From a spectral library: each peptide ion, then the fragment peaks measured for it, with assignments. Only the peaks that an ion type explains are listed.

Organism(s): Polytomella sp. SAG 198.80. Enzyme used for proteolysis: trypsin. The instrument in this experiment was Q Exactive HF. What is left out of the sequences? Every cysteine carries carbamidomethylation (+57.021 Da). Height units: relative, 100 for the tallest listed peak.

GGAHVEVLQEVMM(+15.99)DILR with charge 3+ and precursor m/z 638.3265
101.0713	3	imm Q
102.0550	3	imm E
104.0528	2	imm M
110.0713	3	imm H
175.1198	15	y(1)
186.0863	4	b(3)
242.1512	7	LQ internal
288.2029	8	y(2)
323.1452	16	b(4)
401.2859	13	y(3)
533.2411	18	b(6)-H2O
551.2615	52	b(6)
599.3536	48	y(5)-CH4SO
650.3231	100	b(7)
663.3409	54	y(5)
763.4083	43	b(8)
794.3866	68	y(6)
Confidence in the match: probable
Runners-up: GGAHVEVLQEVM(+15.99)MDILR [outside chance]